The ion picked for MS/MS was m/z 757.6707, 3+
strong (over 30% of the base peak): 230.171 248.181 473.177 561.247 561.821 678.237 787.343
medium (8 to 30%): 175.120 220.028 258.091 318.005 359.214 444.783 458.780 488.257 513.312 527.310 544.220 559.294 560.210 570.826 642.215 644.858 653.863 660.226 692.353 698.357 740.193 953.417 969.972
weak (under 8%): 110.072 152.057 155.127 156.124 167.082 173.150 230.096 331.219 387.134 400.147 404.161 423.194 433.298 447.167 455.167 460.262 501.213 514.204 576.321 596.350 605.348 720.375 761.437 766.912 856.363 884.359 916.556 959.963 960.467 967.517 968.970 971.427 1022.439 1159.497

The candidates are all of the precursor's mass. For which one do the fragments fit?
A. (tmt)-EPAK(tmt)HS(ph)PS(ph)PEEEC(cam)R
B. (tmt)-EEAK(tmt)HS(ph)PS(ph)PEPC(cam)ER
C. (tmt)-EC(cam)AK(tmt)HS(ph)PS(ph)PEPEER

(tmt)-EEAK(tmt)HS(ph)PS(ph)PEPC(cam)ER, listed as B.

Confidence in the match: 0.99
Annotation: {"y10²⁺": 678.237, "whole tag": 230.171, "y4": 561.247, "y6": 787.343, "b6-H3PO4²⁺": 561.821, "y8-H3PO4": 953.417, "y1": 175.120, "y4-NH3": 544.220, "b2": 488.257, "b4²⁺": 458.780, "b5²⁺": 527.310, "b1": 359.214, "b3": 559.294, "internal EPC(cam)": 387.134, "a1": 331.219, "imm. H": 110.072, "y7-H3PO4": 856.363, "a2": 460.262, "y3-NH3": 447.167, "b4": 916.556}